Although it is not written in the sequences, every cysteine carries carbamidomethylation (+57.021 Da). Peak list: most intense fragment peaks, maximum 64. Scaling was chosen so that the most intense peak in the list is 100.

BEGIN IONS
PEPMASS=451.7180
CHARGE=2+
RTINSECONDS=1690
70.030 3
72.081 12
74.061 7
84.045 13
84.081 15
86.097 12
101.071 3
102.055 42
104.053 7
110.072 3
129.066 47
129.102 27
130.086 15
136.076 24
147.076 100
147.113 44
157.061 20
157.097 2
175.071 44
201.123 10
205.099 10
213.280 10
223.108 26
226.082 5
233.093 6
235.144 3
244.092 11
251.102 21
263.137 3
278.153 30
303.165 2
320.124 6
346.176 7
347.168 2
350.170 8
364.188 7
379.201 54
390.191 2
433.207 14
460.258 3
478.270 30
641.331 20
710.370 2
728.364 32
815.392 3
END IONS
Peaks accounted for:
147.113,y1
379.201,y3
478.270,y4
641.331,y5
728.364,y6
815.392,y7
175.071,b2
129.102,y1-H2O
130.086,y1-NH3
460.258,y4-H2O
157.061,b2-H2O
244.092,b3-H2O
147.076,a2
205.099,int. MT-CO
223.108,int. SY-CO
233.093,int. MT
235.144,int. YV-CO
251.102,int. SY
263.137,int. YV
350.170,int. SYV
72.081,immonium V
74.061,immonium T
84.081,immonium K-NH3
104.053,immonium M
136.076,immonium Y
Proposed peptide: SSSYVMTK, probability 95%
Cleavages seen: 6 of 7
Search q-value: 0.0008

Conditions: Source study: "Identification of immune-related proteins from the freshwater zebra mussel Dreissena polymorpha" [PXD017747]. The sample is from Dreissena polymorpha. Digestion was done with trypsin. Spectra were acquired on Q Exactive HF.